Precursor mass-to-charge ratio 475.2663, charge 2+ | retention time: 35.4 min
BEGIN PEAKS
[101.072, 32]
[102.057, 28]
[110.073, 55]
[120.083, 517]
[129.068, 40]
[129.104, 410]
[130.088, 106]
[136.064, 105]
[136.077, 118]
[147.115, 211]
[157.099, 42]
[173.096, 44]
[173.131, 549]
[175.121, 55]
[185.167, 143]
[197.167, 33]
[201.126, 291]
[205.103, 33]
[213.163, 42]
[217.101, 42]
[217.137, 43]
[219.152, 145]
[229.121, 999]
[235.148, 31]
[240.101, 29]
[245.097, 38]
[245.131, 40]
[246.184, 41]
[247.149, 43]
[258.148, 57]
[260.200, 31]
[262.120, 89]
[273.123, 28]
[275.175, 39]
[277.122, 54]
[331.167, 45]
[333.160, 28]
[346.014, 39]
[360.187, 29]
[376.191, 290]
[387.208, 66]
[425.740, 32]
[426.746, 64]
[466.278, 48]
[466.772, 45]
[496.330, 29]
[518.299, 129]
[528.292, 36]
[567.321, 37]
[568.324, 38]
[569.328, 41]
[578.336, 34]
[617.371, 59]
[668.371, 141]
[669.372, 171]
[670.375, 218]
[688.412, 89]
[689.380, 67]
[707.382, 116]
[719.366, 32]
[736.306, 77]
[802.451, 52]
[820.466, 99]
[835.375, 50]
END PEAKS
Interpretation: FNAVTGNVK
Match probability: 99%
Modified residues: none; Elemental formula: C42H68N12O13; Calculated monoisotopic mass: 948.5029 Da; Precursor error: +16.0 ppm; Explained intensity: 26%; Bonds covered: 6 of 8; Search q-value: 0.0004; Protein match: Aldehyde-alcohol dehydrogenase (adhE, A0AB35G039); Location: 791-799; Species: Leuconostoc gelidum; Precursor neutral mass: 948.518 Da
Annotated peaks:
120.083	Imm-F
129.104	y1-18
130.088	y1-17
147.115	y1
245.097	b2-17
246.184	y2
262.120	b2
333.160	b3
518.299	y5
617.371	y6
688.412	y7
802.451	y8

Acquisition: The sample: material: bacterial cells; medium: meat simulation medium; time: exponential growth phase. Cleavage enzyme: trypsin. For these measurements the instrument was Q Exactive HF-X and fragmentation was done by HCD.